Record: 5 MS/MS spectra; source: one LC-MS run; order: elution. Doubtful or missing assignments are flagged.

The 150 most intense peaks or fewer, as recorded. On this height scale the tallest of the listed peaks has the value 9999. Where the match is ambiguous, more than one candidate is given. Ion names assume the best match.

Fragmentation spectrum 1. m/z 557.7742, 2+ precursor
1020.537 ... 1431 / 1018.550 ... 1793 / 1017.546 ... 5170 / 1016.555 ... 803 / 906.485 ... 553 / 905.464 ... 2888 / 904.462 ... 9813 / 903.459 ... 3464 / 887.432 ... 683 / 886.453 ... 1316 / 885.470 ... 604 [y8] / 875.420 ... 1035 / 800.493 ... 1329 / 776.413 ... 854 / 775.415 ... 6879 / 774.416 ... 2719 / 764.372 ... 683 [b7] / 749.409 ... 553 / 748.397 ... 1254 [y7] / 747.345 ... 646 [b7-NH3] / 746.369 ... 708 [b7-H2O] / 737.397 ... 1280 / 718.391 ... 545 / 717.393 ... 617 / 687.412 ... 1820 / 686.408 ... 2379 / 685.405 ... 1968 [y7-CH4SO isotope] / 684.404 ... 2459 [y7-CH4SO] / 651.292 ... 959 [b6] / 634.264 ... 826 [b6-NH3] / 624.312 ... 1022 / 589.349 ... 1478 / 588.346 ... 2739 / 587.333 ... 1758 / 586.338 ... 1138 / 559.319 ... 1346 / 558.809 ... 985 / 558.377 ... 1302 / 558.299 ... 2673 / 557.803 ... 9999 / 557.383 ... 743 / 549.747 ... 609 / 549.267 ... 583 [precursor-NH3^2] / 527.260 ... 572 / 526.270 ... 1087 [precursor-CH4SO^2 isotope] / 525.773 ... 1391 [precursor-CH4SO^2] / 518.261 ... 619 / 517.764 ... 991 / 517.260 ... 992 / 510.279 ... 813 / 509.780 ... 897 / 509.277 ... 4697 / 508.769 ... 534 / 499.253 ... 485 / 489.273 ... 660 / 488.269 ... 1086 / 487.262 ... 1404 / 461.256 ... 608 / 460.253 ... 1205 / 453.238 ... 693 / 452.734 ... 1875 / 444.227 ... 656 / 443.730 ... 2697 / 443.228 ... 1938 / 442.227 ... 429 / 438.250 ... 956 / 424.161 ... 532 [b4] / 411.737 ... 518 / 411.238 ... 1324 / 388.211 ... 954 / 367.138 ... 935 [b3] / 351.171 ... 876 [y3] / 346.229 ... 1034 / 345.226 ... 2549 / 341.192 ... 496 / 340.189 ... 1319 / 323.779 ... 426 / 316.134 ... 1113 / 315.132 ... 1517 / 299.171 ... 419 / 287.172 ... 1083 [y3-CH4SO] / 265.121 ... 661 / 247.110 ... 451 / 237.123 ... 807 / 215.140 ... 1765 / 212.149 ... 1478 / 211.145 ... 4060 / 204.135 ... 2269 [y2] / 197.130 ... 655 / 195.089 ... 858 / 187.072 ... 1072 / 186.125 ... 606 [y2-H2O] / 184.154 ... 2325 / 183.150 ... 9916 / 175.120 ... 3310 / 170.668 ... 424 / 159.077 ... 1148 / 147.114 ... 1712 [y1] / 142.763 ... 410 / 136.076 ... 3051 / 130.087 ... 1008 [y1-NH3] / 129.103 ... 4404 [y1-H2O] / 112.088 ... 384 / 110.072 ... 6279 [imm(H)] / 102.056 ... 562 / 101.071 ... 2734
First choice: DNHGLNIM(+15.99)GK (confidence 95%)

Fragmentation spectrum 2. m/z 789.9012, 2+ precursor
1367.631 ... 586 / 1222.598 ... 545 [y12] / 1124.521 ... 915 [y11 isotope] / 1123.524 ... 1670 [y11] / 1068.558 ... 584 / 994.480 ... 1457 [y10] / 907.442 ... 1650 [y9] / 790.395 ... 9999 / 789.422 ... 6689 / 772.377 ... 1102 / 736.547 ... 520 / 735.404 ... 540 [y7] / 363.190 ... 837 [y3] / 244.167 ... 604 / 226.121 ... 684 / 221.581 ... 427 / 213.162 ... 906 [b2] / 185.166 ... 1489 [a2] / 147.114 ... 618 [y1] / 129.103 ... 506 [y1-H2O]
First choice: VLGSVESGN(+0.98)SATISEK (confidence 85%) or something else (confidence 15%)

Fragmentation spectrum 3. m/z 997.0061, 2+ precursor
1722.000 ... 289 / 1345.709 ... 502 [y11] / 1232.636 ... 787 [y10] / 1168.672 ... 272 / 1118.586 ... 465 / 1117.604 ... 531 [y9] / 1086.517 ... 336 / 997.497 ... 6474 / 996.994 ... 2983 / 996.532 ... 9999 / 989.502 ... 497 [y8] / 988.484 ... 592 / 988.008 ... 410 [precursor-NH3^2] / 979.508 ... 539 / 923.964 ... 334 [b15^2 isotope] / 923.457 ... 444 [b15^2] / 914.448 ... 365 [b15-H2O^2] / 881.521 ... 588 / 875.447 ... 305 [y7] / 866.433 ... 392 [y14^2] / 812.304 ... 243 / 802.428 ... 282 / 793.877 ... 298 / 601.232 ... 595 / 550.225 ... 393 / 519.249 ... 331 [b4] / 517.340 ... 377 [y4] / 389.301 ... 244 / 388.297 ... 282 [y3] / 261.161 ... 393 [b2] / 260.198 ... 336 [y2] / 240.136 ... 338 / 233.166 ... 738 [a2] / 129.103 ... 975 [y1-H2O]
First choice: LFEEQLDKNNEDEKLK isolated at M+1 (confidence 99%)

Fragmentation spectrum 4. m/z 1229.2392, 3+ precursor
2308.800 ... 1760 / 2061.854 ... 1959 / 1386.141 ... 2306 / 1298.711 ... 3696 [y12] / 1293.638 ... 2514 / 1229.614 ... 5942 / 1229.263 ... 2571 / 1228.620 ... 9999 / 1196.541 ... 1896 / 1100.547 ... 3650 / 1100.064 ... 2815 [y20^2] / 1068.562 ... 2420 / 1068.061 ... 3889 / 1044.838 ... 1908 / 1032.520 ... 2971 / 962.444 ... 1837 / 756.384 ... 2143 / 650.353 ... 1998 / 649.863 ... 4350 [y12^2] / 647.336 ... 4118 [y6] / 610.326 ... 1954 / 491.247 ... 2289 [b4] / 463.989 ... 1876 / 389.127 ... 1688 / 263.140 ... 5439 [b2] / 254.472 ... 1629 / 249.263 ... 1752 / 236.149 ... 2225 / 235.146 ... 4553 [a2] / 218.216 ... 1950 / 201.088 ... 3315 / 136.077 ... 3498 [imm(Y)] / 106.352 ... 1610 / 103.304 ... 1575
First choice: YVLDFYGGPDDEN(+0.98)GM(+15.99)PTFHVDVRPALDSLDNAK isolated at M+1 (confidence 60%) or something else (confidence 40%)

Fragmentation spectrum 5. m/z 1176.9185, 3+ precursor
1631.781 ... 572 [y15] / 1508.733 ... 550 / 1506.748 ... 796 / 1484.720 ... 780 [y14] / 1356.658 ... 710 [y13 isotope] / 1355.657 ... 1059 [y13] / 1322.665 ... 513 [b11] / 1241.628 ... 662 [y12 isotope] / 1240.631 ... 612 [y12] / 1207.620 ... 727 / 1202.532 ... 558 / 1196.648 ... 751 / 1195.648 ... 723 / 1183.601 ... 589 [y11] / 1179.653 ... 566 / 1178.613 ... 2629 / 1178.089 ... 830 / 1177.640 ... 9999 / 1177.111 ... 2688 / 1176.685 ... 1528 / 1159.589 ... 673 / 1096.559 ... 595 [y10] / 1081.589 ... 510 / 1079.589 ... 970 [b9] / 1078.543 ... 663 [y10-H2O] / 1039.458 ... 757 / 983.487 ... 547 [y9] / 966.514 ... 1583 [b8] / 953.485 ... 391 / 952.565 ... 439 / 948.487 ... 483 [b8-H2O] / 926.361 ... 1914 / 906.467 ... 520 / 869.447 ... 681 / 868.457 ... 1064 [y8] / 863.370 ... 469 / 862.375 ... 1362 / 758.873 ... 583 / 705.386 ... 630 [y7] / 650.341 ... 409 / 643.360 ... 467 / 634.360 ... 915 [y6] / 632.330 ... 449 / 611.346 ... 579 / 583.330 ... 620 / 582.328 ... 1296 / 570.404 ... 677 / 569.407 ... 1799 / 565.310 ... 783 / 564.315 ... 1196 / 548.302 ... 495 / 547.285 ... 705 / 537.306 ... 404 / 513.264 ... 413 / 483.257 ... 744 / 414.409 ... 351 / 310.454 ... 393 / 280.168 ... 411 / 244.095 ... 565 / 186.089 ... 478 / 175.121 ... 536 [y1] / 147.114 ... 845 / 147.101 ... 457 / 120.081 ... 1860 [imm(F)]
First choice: HLTVWTEVLQDSFLDLFEN(+0.98)GSLDYATATSVR (confidence 90%)

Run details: Organism of origin: Saccharomyces cerevisiae. Percoll-gradient purified mitochondria from YPGlyA-grown cells, guanidine lysis, acetone precipitation, tryptic digestion; Evosep One with Orbitrap Exploris 480, DDA positive mode; searches include phosphoadenosine (HKSTY) and phosphorylation variable modifications. Sample conditions: material: mitochondria; genotype: fmp40 deletion; method: Orbitrap Exploris 480, DDA positive mode. Digest: trypsin. MS/MS fragmentation: HCD.